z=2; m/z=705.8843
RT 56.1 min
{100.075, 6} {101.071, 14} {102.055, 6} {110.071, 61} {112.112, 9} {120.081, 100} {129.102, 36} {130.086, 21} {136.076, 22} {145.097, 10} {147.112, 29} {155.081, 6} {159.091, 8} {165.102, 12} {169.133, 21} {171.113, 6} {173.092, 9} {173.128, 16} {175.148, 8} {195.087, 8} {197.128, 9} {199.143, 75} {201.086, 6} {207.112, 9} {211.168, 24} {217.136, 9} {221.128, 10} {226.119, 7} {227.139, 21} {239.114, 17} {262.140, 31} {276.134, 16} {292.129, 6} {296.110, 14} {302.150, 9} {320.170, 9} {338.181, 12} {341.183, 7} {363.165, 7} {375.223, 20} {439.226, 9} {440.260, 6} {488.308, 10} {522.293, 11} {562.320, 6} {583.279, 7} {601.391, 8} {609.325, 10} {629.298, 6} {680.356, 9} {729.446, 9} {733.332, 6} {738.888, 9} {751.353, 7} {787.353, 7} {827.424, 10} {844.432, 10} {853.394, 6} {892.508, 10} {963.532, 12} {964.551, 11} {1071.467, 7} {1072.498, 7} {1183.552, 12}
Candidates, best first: {"ATFQAYQILIDK": "99%"}
Precursor mass error: -1.0 ppm
Bonds covered: 9 of 11
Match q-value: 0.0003
Measured neutral mass: 1409.754 Da
Order not fixed by the main ion series: A1-T2, F3-Q4
Peak identities:
{100.075, 6}(unassigned) {101.071, 14}(immonium Q) {102.055, 6}(unassigned) {110.071, 61}(unassigned) {112.112, 9}(unassigned) {120.081, 100}(immonium F) {129.102, 36}(y1-H2O+) {130.086, 21}(y1-NH3+) {136.076, 22}(immonium Y) {145.097, 10}(a2+) {147.112, 29}(y1+) {155.081, 6}(b2-H2O+) {159.091, 8}(unassigned) {165.102, 12}(unassigned) {169.133, 21}(unassigned) {171.113, 6}(unassigned) {173.092, 9}(b2+) {173.128, 16}(unassigned) {175.148, 8}(unassigned) {195.087, 8}(unassigned) {197.128, 9}(unassigned) {199.143, 75}(unassigned) {201.086, 6}(unassigned) {207.112, 9}(unassigned) {211.168, 24}(unassigned) {217.136, 9}(unassigned) {221.128, 10}(unassigned) {226.119, 7}(unassigned) {227.139, 21}(unassigned) {239.114, 17}(unassigned) {262.140, 31}(y2+) {276.134, 16}(unassigned) {292.129, 6}(unassigned) {296.110, 14}(unassigned) {302.150, 9}(b3-H2O+) {320.170, 9}(unassigned) {338.181, 12}(unassigned) {341.183, 7}(unassigned) {363.165, 7}(internal QAY) {375.223, 20}(y3+) {439.226, 9}(unassigned) {440.260, 6}(unassigned) {488.308, 10}(y4+) {522.293, 11}(unassigned) {562.320, 6}(unassigned) {583.279, 7}(unassigned) {601.391, 8}(y5+) {609.325, 10}(unassigned) {629.298, 6}(unassigned) {680.356, 9}(unassigned) {729.446, 9}(y6+) {733.332, 6}(unassigned) {738.888, 9}(unassigned) {751.353, 7}(unassigned) {787.353, 7}(unassigned) {827.424, 10}(unassigned) {844.432, 10}(unassigned) {853.394, 6}(unassigned) {892.508, 10}(y7+) {963.532, 12}(y8+) {964.551, 11}(unassigned) {1071.467, 7}(unassigned) {1072.498, 7}(unassigned) {1183.552, 12}(unassigned)

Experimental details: The sample analysed here came from Canis lupus familiaris. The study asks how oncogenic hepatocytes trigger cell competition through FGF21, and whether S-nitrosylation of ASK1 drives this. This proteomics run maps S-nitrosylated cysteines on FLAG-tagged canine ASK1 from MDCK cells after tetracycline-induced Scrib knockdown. Sample conditions: strain: MDCK; material: cells; genotype: FLAG-tagged ASK1 stable expression with tetracycline-inducible Scrib shRNA; extract: biotin switch, anti-FLAG immunoprecipitation of ASK1, trypsin digest. Digestion protease: trypsin. MS used: Q Exactive.